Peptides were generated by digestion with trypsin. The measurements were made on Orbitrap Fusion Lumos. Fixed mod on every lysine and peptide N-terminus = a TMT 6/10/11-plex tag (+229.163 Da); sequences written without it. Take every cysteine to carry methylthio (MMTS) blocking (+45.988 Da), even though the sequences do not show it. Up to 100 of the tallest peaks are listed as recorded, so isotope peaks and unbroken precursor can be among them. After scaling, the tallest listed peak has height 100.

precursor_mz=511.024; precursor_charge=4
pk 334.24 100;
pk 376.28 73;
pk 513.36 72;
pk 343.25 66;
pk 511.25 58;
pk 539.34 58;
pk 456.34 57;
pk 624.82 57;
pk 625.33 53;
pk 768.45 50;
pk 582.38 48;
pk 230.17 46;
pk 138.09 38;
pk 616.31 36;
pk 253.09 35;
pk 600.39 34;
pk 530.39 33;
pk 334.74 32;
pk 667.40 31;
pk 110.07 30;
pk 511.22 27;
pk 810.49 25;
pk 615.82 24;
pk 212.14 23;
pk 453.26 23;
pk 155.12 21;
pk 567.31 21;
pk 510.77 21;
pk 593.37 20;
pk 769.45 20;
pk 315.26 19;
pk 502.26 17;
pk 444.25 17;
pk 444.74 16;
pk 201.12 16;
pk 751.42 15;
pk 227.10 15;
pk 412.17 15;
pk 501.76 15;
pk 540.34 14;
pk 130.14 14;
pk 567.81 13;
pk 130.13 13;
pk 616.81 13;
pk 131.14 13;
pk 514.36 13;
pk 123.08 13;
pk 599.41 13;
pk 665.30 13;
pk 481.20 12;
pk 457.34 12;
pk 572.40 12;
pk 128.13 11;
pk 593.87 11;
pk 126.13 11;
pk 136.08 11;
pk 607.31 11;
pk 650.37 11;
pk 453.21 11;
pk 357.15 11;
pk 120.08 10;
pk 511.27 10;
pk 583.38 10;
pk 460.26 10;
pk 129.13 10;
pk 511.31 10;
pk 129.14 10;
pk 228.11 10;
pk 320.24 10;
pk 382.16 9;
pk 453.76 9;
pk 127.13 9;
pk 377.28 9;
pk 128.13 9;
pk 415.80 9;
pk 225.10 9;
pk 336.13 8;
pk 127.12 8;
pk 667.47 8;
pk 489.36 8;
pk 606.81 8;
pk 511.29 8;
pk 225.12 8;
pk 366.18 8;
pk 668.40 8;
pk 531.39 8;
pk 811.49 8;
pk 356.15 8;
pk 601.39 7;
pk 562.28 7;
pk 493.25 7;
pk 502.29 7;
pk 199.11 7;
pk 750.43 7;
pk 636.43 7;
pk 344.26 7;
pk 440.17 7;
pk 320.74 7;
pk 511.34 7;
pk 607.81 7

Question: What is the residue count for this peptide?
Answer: Length: 13 residues.

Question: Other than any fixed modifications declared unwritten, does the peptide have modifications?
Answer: Yes. On the peptide: phosphorylation on S4.

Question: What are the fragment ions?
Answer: y1 +K at 376.28; y2 +Y at 539.34; y3 +Q at 667.40; y4 +T at 768.45; y5++ +H at 453.26; y7++ +ID at 567.31; y8++ +D at 624.82; b1 +L at 343.25; b2 +L at 456.34; b3 +G at 513.36; y3-NH3 at 650.37; y4-H2O at 750.43; y4-NH3 at 751.42; y5-H2O++ at 444.25; y5-NH3++ at 444.74; y6-H2O++ at 501.76; y8-H2O++ at 615.82; y8-NH3++ at 616.31; b4-H3PO4 at 582.38; b6-H3PO4 at 810.49; a1 at 315.26; internal-DH-CO at 225.10; internal-DH at 253.09; internal-IDH at 366.18; internal-DIDH at 481.20; immonium H at 110.07; immonium Y at 136.08; intact tag at 230.17; reporter ion at 126.13; reporter ion at 127.12; reporter ion at 127.13; reporter ion at 128.13; reporter ion at 128.13; reporter ion at 129.13; reporter ion at 129.14; reporter ion at 130.13; reporter ion at 130.14; reporter ion at 131.14; b1 iso1 at 344.26; y1 iso1 at 377.28; y5++ iso1 at 453.76; b2 iso1 at 457.34; y6-H2O++ iso1 at 502.26; b3 iso1 at 514.36; y2 iso1 at 540.34; y7++ iso1 at 567.81; b4-H3PO4 iso1 at 583.38; y8-NH3++ iso1 at 616.81; y8++ iso1 at 625.33; y3 iso1 at 668.40; y4 iso1 at 769.45; b6-H3PO4 iso1 at 811.49

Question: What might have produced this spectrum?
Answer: LLGS(ph)IDIDHTQYK
Certainty: strong
Alternatives: LLGSIDIDHT(ph)QYK (very weak)
These differ only in where the modification sits.

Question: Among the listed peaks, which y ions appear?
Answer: y1, y2, y3, y4, y5, y7 and y8.